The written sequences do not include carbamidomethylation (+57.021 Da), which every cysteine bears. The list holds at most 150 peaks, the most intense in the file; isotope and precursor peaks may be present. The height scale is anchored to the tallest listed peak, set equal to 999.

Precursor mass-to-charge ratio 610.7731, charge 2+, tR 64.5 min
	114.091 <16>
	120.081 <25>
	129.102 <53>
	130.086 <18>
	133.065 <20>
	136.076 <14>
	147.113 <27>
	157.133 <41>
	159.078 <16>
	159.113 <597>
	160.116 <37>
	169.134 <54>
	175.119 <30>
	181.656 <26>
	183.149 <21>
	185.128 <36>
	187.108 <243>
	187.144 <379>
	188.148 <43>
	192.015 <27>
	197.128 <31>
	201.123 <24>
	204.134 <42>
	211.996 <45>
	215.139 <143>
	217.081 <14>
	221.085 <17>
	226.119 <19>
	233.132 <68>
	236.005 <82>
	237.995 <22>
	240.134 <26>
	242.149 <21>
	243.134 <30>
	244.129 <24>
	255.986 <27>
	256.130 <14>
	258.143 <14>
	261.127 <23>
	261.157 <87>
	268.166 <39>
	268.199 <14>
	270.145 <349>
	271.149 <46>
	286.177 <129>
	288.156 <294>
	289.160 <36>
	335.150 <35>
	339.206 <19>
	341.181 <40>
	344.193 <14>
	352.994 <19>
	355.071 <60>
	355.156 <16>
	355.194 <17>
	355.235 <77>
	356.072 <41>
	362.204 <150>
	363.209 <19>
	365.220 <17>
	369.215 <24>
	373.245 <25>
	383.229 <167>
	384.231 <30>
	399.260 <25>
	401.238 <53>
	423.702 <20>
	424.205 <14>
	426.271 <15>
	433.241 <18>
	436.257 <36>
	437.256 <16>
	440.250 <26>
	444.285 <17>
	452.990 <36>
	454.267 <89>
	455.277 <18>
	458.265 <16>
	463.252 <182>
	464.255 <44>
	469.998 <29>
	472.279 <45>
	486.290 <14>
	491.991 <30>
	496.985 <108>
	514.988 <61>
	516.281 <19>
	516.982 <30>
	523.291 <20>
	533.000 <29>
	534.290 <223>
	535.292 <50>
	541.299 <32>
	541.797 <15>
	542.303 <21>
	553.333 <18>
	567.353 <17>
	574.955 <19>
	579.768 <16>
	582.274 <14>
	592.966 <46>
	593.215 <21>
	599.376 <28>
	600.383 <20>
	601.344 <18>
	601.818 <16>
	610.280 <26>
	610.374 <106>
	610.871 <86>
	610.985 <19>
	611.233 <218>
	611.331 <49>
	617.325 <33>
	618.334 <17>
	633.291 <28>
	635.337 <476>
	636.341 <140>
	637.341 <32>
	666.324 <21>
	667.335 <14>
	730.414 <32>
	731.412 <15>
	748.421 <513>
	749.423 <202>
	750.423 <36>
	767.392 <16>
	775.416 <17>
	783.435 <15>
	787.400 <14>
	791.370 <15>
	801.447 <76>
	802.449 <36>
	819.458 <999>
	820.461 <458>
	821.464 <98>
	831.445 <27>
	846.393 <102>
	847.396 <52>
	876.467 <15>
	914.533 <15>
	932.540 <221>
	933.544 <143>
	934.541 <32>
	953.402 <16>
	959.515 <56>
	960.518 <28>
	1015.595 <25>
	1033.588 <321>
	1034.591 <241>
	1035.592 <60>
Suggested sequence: ASTDPLWDCR (confidence 0.90)
PTMs: only the fixed ones
Precursor error: +2.0 ppm
Matched intensity: 2%
Protein: Conserved protein (Rv2956, I6Y242)
Protein positions: 83-92
Organism: Mycobacterium tuberculosis
Residues whose order the peaks leave open: A1-S2, T3-D4, P5-D8
Explained peaks:
mz,ion
846.393,y6
847.396,y6 iso1
335.150,y2
175.119,y1
423.702,y6^2
159.078,b2
424.205,y6^2 iso1
Likely also present: SVTIALTATTGGK (2+), giving y1 147.113, b2 187.108, y2 204.134, y3 261.157, b3 288.156, y4 362.204, b4 401.238, y5 463.252, b5 472.279, y6 534.290, y7 635.337, y8 748.421, y9 819.458, y10 932.540, y11 1033.588

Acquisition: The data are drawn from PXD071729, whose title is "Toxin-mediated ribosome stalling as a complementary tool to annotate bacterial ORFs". The analysed material came from Mycobacterium tuberculosis H37Rv. Protease: trypsin. Note that the instrument was Orbitrap Eclipse.